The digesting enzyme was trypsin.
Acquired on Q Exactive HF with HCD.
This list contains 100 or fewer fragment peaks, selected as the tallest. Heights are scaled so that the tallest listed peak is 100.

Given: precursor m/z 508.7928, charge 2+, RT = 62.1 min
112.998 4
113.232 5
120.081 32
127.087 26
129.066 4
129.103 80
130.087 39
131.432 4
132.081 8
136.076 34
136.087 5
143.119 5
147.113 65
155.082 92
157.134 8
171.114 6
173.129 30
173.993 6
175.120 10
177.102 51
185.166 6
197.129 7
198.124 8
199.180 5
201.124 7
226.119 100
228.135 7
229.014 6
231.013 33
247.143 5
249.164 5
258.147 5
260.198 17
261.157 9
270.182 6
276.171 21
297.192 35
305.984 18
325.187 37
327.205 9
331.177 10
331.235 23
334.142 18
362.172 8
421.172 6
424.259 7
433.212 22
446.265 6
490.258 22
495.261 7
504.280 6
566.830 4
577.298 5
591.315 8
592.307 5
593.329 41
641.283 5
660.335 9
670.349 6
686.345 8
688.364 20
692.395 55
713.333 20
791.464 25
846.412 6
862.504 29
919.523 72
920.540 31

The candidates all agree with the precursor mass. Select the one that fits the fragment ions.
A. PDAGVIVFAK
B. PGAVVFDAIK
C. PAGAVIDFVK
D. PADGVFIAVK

B, that is, PGAVVFDAIK.

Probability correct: 99%
Fragment annotation: 120.081 F immonium | 127.087 a2 | 129.066 int(GA) | 129.103 y1-H2O | 130.087 y1-NH3 | 143.119 int(AV-CO) | 147.113 y1 | 155.082 b2 | 171.114 int(AV) | 198.124 a3 | 226.119 b3 | 228.135 int(GAV) | 247.143 int(VF) | 260.198 y2 | 270.182 int(AVV) | 297.192 a4 | 325.187 b4 | 327.205 int(GAVV) | 331.235 y3 | 334.142 int(FDA) | 362.172 int(VFD) | 424.259 b5 | 433.212 int(VFDA) | 446.265 y4 | 593.329 y5 | 686.345 b7 | 692.395 y6 | 791.464 y7 | 862.504 y8 | 919.523 y9